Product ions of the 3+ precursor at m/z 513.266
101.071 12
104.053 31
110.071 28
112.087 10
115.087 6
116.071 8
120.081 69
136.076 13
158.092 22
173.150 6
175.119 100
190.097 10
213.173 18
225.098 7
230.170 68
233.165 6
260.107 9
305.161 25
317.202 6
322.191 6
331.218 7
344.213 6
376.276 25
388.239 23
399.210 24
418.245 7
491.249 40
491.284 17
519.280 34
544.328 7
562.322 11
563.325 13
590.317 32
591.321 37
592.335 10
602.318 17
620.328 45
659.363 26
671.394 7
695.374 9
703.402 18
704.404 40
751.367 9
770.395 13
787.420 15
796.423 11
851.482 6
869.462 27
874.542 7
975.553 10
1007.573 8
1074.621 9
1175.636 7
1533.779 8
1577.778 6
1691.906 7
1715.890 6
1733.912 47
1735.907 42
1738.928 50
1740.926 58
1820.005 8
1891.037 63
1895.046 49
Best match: [TMT6plex]-SAMTMQFISHR (99%)
Calculated mass: 1536.7744 Da; Intensity explained: 42%; Bond coverage: 8 of 10; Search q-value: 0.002; Measured neutral mass: 1536.776 Da; Residues the ladder does not order: F7-I8, S9-H10
What each peak is: {"101.07": "imm Q", "104.05": "imm M", "110.07": "imm H", "112.09": "imm R-NH3", "120.08": "imm F", "158.09": "y1-NH3", "175.12": "y1", "230.17": "tag ion", "317.20": "b1", "388.24": "b2", "399.21": "y3", "491.28": "a3", "519.28": "b3", "592.34": "a4", "602.32": "b4-H2O", "620.33": "b4", "659.36": "y5", "751.37": "b5", "770.40": "y6-NH3", "787.42": "y6"}

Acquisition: The sample originates from Homo sapiens. Experimental condition: material: esophageal biopsy; multiplexed: Barrett's esophagus, paired adjacent normal and non-Barrett's control biopsies. The peptides come from proteins digested with trypsin. Instrument of acquisition: Q Exactive HF-X. Multiply charged fragments may be listed at their singly charged m/z, since the data were charge-deconvoluted.